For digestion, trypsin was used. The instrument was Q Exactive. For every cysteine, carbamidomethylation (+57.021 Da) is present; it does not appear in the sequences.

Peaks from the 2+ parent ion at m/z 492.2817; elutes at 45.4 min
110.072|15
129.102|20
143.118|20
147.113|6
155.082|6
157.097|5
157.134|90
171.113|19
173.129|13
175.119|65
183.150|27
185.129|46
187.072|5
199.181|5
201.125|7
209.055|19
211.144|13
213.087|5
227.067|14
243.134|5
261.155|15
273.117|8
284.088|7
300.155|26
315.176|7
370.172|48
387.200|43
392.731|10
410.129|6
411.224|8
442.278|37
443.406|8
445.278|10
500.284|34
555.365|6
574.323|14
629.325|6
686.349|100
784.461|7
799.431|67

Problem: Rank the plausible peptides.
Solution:
1. ALLGEIPDR (confidence 99%)

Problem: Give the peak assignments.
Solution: int. LG-CO 143.118, a2+ 157.134, int. LG 171.113, y1+ 175.119, int. IP-CO 183.150, b2+ 185.129, int. GE 187.072, int. IP 211.144, int. PD 213.087, int. EI 243.134, y2-NH3+ 273.117, int. LGE 300.155, y3-NH3+ 370.172, y3+ 387.200, y4+ 500.284, y5+ 629.325, y6+ 686.349, y7+ 799.431

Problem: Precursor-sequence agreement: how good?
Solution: The mass error is +4.2 ppm, as the calculated m/z is 492.2796.

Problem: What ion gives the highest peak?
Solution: m/z 686.349 represents y6+, namely the last 6 residues (GEIPDR), charge 1+.